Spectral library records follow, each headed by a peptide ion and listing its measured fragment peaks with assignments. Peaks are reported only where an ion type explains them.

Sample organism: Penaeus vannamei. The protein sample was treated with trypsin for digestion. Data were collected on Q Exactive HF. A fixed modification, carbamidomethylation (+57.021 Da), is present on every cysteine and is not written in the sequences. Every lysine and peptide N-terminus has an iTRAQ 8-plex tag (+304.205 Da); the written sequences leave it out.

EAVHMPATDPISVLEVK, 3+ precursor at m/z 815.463
mz 102.055 intensity 0.07 "immonium E"
mz 104.053 intensity 0.08 "immonium M"
mz 110.072 intensity 0.68 "immonium H"
mz 169.097 intensity 0.13 "int. PA"
mz 183.149 intensity 0.28 "int. PI-CO"
mz 201.123 intensity 0.06 "int. IS"
mz 211.144 intensity 0.12 "int. PI"
mz 243.134 intensity 0.07 "int. LE"
mz 270.145 intensity 0.09 "int. PAT"
mz 280.164 intensity 0.13 "int. PIS-H2O"
mz 298.176 intensity 0.10 "int. PIS"
mz 371.212 intensity 0.59 "b4 2+"
mz 385.172 intensity 0.48 "int. PATD"
mz 434.252 intensity 0.20 "b1"
mz 436.733 intensity 0.27 "b5 2+"
mz 451.315 intensity 1.00 "y1"
mz 485.256 intensity 0.09 "b6 2+"
mz 505.293 intensity 0.22 "b2"
mz 520.775 intensity 0.16 "b7 2+"
mz 550.385 intensity 0.41 "y2"
mz 562.299 intensity 0.07 "b8-H2O 2+"
mz 571.301 intensity 0.07 "b8 2+"
mz 576.362 intensity 0.07 "a3"
mz 604.360 intensity 0.56 "b3"
mz 619.810 intensity 0.16 "b9-H2O 2+"
mz 628.815 intensity 0.96 "b9 2+"
mz 661.419 intensity 0.10 "y3-H2O"
mz 677.341 intensity 0.19 "b10 2+"
mz 679.430 intensity 0.34 "y3"
mz 733.884 intensity 0.09 "b11 2+"
mz 734.391 intensity 0.10 "b11 2+ isotope"
mz 741.419 intensity 0.56 "b4"
mz 768.395 intensity 0.39 "b12-H2O 2+"
mz 777.398 intensity 0.07 "b12 2+"
mz 792.516 intensity 0.36 "y4"
mz 817.931 intensity 0.09 "b13-H2O 2+"
mz 872.458 intensity 0.57 "b5"
mz 891.582 intensity 0.13 "y5"
mz 978.611 intensity 0.31 "y6"
mz 1188.753 intensity 0.20 "y8"
mz 1256.621 intensity 0.20 "b9"
How sure: high, 99%